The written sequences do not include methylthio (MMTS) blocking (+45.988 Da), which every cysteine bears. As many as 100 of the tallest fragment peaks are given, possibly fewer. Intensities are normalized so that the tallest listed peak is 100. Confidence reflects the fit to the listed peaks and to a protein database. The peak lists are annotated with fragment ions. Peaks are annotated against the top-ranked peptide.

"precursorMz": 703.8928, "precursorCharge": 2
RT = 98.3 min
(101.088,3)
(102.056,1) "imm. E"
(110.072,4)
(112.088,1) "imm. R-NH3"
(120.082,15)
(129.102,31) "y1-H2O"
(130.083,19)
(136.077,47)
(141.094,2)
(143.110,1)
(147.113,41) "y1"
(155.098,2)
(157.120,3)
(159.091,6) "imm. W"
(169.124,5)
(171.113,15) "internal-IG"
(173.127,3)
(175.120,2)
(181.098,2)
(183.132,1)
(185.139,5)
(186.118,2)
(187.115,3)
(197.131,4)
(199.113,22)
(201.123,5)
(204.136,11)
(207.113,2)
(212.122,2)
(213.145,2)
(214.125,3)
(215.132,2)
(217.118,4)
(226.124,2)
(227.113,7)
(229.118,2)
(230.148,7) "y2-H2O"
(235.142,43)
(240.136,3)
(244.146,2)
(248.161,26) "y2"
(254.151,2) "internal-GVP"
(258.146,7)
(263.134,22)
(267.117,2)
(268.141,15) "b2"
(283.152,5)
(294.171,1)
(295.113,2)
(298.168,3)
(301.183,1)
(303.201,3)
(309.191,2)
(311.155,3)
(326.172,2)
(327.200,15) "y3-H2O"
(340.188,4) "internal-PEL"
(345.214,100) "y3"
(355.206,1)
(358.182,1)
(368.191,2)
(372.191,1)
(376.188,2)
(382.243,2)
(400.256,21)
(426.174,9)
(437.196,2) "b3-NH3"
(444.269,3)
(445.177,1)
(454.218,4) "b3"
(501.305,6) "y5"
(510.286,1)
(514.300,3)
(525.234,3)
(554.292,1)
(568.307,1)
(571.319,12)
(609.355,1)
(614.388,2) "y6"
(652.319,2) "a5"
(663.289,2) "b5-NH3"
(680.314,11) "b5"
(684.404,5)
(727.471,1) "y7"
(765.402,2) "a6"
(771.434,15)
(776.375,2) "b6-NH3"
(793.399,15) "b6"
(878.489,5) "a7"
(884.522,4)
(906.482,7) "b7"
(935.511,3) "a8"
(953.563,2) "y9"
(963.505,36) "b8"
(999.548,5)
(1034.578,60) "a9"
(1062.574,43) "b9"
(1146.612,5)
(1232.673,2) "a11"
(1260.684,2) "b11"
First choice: (-17.03)-QRWPELIGVPTK, almost certain
Molecular formula: C66H103N17O17; Monoisotopic mass: 1405.7718 Da; Backbone bonds with an ion: 9 of 11; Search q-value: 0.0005; Protein: Wound-induced proteinase inhibitor 1 (P08454); Residues: 45-56; Taxon: Solanum tuberosum; Precursor neutral mass: 1405.771 Da; Order not shown by the fragments: Q1-R2, P4-E5

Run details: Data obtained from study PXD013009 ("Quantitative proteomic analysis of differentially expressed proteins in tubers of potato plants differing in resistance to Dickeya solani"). Biological source: Solanum tuberosum. Experimental condition: material: tuber tissue. Cleavage enzyme: trypsin. Measurements were performed with Q Exactive as the instrument.